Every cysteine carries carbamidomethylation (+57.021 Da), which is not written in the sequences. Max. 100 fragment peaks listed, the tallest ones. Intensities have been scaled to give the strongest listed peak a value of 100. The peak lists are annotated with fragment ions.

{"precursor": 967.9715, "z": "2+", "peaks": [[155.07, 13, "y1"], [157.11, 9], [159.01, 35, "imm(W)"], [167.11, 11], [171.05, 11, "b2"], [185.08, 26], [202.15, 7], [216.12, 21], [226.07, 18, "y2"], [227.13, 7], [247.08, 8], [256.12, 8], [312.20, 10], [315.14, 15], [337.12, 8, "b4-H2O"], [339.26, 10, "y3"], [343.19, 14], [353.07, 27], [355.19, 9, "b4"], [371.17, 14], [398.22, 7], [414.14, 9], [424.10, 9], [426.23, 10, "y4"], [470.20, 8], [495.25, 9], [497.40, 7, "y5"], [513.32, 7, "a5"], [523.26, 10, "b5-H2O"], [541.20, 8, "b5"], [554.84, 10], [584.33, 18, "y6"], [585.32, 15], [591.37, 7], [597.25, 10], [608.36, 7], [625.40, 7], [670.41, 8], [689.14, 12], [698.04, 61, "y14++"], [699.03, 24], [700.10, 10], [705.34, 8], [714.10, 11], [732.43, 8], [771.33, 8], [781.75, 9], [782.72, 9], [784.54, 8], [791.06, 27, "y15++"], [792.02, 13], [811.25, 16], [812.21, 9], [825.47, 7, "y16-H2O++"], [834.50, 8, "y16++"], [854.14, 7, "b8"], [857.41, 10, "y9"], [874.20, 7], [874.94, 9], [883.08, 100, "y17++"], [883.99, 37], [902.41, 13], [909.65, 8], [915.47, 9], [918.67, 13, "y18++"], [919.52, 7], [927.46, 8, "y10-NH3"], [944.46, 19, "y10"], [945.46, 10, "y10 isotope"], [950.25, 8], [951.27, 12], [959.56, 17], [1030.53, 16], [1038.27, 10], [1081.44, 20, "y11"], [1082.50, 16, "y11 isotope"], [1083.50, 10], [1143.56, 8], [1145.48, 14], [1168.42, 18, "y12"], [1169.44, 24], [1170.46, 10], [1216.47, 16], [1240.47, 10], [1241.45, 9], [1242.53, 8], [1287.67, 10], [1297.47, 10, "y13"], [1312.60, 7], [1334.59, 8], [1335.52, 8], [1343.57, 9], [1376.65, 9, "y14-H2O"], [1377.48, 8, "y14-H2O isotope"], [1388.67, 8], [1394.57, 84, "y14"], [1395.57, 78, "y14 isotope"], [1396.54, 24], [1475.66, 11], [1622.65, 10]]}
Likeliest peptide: VAPSWPESHSSADSASLAK[+8.0142]
Confidence: 99%
Formula: C77[13C]6H127N21[15N]2O30
Monoisotopic mass: 1933.9261 Da
Precursor error: +1.2 ppm
Protein match: Lysine-specific demethylase 3B (KDM3B, Q7LBC6)
Location: 670-688
Neutral mass: 1933.928 Da
Residues whose order the peaks leave open: S11-D13

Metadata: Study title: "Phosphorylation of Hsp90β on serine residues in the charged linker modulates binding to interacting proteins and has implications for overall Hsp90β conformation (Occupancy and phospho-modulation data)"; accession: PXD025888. The sample material stems from Homo sapiens. The instrument in this experiment was Orbitrap Fusion. The fragment scans are low resolution (about ±0.5 m/z).